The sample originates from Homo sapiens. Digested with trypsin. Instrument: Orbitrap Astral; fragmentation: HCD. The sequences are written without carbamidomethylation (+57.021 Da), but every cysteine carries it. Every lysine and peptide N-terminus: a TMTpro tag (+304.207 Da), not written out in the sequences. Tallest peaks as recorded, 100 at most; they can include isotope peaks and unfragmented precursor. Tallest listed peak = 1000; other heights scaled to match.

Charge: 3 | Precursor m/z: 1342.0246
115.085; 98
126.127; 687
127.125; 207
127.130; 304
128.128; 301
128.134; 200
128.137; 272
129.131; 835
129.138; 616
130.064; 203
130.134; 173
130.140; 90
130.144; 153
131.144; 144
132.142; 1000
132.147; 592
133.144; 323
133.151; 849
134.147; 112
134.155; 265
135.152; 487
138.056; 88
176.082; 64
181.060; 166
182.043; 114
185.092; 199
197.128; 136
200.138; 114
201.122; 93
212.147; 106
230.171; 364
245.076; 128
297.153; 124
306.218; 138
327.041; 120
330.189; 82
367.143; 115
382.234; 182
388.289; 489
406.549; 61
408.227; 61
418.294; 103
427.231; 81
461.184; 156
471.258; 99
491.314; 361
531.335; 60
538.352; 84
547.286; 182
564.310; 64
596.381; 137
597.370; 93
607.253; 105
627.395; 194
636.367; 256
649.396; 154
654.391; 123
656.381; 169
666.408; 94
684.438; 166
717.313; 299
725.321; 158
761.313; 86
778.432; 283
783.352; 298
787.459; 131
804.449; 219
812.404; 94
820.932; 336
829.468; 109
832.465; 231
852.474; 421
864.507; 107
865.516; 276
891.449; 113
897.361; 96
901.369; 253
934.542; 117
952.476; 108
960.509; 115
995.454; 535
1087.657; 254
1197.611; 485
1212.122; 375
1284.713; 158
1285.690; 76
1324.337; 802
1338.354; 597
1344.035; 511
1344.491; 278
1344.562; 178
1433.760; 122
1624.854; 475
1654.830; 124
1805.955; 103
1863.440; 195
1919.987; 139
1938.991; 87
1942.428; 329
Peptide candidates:
1. VSYPLCFIFSSPVGCKPEQQMMYAGSK (90%)
Elemental formula: C163[13C]21H286N36[15N]6O49S4
Monoisotopic mass: 4023.0588 Da
Error: -1.7 ppm
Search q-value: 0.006
Neutral mass: 4023.052 Da
Matched peaks: y2 (538.352) | y4 (666.408) | y5 (829.468) | y6 (960.509) | b2 (491.314) | b3 (654.391) | b5 (864.507) | b8 (1284.713) | y4-NH3 (649.396) | b3-H2O (636.367) | reporter (126.127) | reporter (127.125) | reporter (127.130) | reporter (128.128) | reporter (128.134) | reporter (128.137) | reporter (129.131) | reporter (129.138) | reporter (130.134) | reporter (130.140) | reporter (130.144) | reporter (131.144) | reporter (132.142) | reporter (132.147) | reporter (133.144) | reporter (133.151) | reporter (134.147) | reporter (134.155) | reporter (135.152)